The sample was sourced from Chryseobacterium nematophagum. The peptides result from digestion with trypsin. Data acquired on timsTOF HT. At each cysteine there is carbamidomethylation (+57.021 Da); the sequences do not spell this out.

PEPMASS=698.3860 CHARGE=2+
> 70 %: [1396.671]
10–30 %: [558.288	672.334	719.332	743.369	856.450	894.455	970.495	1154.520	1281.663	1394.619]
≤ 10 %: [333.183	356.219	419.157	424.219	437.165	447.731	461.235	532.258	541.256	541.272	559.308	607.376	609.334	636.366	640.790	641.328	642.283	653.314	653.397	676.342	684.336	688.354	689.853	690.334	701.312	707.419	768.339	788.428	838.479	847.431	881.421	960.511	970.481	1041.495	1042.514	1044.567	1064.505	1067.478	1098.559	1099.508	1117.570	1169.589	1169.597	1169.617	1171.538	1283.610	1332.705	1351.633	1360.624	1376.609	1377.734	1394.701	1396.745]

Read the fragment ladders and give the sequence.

At charge 2+, a precursor m/z of 698.3860 gives a neutral mass of 1394.757 Da.

From the C-terminus, the y series, with water plus one proton (19.018) as its origin:
y? 461.235: +442.217 = a stretch that the mass alone does not identify
y? 558.288: +97.053 = P
y? 672.334: +114.046 = N
y? 743.369: +71.035 = A
y? 856.450: +113.081 = L/I
y? 970.495: +114.045 = N
y? 1098.559: +128.064 = Q
y? 1169.589: +71.030 = A
MH+ minus the last y ion: 226.18 = tentatively L/I + L/I

From the N-terminus, the b series, with one proton (1.007) as its origin:
b? 653.397: +652.390 = a stretch that the mass alone does not identify
b? 838.479: +185.082 = possibly A + N, or G + Q (order not shown)

So far the sequence reads [gap 226.18]AQNLANP[gap 442.217], with masses in place of the unread parts. Mass does not tell L from I, so L stands for either.

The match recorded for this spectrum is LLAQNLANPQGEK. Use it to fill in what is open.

LL accounts for the 226.18 gap (calc. 226.168).
QGEK accounts for the 442.217 gap (calc. 442.218).
The peptide's calculated mass is 1394.752 Da.

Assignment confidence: 99%
Assigned peaks: 743.37 y7, 558.29 y5, 970.50 y9, 672.33 y6, 856.45 y8, 1169.59 y11, 1098.56 y10, 653.40 b6, 838.48 b8, 461.24 y4, 541.27 y10-NH3^2+, 636.37 b6-NH3, 541.26 y5-NH3
Likely interfering peptide: IIEM[+15.9949]PTSGYIEK, charge 2, m/z 698.86; its peaks: 356.22 b3, 894.46 y8, 1041.50 y9, 1283.61 y11